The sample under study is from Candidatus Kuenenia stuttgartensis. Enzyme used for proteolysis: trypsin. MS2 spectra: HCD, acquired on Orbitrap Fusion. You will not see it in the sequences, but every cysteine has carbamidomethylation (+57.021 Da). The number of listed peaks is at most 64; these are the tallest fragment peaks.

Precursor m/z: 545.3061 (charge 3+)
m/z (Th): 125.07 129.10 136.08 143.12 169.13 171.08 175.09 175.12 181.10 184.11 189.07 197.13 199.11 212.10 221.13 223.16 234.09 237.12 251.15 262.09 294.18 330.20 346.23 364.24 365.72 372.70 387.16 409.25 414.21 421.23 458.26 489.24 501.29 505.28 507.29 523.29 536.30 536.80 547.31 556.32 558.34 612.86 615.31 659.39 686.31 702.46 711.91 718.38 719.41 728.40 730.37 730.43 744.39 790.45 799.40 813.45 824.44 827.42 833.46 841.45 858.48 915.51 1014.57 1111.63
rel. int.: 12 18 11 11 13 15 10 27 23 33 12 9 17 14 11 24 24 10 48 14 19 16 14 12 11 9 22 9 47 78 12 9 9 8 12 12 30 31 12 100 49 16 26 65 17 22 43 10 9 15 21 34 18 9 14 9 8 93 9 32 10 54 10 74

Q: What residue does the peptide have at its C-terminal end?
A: Lysine, written K.

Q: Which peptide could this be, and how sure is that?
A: NPPTIPVGGAATGTRPK (prob. 0.99)

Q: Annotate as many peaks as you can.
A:
  129.10 y1-H2O
  169.13 int. PV-CO
  181.10 int. PT-H2O
  184.11 a2
  197.13 int. PV
  199.11 int. PT
  212.10 b2
  330.20 y6++
  365.72 y7++
  409.25 int. PPTI
  458.26 y10++
  505.28 b5-H2O
  507.29 y16+++
  523.29 b5
  547.31 y12-H2O++
  556.32 y12++
  558.34 y5
  612.86 y13++
  659.39 y6
  711.91 y15++
  719.41 b7
  730.43 y7
  833.46 b9
  858.48 y9
  915.51 y10
  1014.57 y11
  1111.63 y12